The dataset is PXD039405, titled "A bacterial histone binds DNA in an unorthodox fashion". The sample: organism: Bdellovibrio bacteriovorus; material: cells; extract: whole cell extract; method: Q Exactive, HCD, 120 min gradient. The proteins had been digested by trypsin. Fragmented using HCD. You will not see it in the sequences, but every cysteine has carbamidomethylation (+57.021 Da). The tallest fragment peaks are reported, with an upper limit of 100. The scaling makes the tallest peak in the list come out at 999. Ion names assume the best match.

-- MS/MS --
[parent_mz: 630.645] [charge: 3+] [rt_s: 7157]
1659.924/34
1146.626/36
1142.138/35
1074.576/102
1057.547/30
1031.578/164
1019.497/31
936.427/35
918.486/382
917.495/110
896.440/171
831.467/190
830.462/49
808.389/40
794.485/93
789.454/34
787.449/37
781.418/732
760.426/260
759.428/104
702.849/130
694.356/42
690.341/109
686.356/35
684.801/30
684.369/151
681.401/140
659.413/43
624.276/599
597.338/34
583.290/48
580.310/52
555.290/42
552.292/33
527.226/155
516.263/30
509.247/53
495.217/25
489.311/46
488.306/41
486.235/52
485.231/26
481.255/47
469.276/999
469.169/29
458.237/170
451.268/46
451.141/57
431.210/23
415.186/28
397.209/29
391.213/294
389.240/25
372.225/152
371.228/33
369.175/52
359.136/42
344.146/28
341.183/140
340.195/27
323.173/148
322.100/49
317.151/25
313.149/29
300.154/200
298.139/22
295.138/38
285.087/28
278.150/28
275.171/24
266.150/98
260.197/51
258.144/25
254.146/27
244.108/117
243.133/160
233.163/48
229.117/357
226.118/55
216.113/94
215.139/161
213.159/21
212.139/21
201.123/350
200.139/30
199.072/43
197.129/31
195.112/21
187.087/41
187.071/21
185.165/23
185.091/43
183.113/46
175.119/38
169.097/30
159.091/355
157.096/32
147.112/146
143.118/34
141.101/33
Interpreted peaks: y1+ +K = 147.11 | y2+ +Q = 275.17 | y3+ +P = 372.23 | y4+ +P = 469.28 | y5+ +Q = 597.34 | y6+ +S = 684.37 | y7+ +P = 781.42 | y7++ = 391.21 | y8+ +D = 896.44 | y13++ = 702.85 | b2+ +IE = 243.13 | b3+ +G = 300.15 | b4+ +W = 486.24 | b5+ +P = 583.29 | b8+ +PAG = 808.39 | y2-NH3+ = 258.14 | y4-H2O+ = 451.27 | y5-NH3+ = 580.31 | a2+ = 215.14 | a4+ = 458.24 | a5+ = 555.29 | PAG internal = 226.12 | PPA internal = 266.15 | PSQ-H2O internal = 295.14 | PSQ internal = 313.15 | QPP internal = 323.17 | GWD internal = 359.14 | PPAGW internal = 509.25 | PAGWD internal = 527.23 | PPAGWD internal = 624.28 | imm. W = 159.09
Rank 1: IEGWPPAGWDPSQPPQK
Probability correct: 99%
Mods: none | Formula: C88H124N22O25 | Calculated monoisotopic mass: 1888.9108 Da | Backbone bonds with an ion: 13 of 16 | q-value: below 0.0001 | Species: Bdellovibrio bacteriovorus | Residues whose order the peaks leave open: I1-E2, P6-G8
Likely also present: LDLSAGVDVEIK/2 at m/z 629.85, with b2+ = 229.12 | y2+ = 260.20 | y3+ = 389.24 | y4+ = 488.31 | y7+ = 759.43 | y8+ = 830.46 | y9+ = 917.50